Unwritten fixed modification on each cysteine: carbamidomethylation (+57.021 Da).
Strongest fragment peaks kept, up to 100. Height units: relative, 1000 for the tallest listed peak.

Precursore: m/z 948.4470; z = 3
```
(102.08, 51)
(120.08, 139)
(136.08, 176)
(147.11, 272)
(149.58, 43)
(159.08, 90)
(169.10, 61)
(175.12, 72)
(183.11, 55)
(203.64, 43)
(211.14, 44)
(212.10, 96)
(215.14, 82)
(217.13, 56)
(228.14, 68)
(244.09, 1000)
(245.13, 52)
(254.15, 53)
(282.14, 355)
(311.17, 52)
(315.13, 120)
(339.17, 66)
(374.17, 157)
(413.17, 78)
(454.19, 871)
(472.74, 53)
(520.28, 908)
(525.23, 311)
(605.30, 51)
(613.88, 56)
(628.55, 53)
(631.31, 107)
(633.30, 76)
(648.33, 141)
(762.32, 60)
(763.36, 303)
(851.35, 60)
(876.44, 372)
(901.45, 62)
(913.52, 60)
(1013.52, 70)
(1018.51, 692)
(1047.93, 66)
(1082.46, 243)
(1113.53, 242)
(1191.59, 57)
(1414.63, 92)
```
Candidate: [Gln->pyro-Glu]-QVAGDAGDTANVAEATEEIAALDQPFEK [fairly high]
Modified residues: cyclisation to pyroglutamate on the N-terminus; Molecular formula: C121H187N31O48; Precursor error: +1.6 ppm; Intensity explained: 78%; Cleavages seen: 11 of 27; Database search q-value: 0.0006; Source protein: Repressor activator protein 1 (Tb11.03.0760, Q387L4); Organism: Trypanosoma brucei; Residues whose order the peaks leave open: Q1-A3, G7-V12, A13-I19, P25-E27
Fragment ions: imm(F) at 120.08 | y1 at 147.11 | a2 at 183.11 | int(PF-CO) at 217.13 | int(VAG) at 228.14 | int(DQ) at 244.09 | int(PF) at 245.13 | a3 at 254.15 | b3 at 282.14 | a4 at 311.17 | int(AGDA) at 315.13 | b4 at 339.17 | int(PFE) at 374.17 | b5 at 454.19 | y4 at 520.28 | b6 at 525.23 | y5-NH3 at 631.31 | y5 at 648.33 | y6 at 763.36 | b10-H2O at 851.35 | y7 at 876.44 | y9 at 1018.51 | b12 at 1082.46

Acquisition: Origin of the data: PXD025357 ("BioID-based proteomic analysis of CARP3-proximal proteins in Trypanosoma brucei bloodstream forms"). The sample was prepared from Trypanosoma brucei. The sample: material: cells; time: bloodstream form. The protease here was trypsin. MS instrument: Q Exactive. Where isotope peaks gave a fragment's charge, it was converted to its singly charged m/z.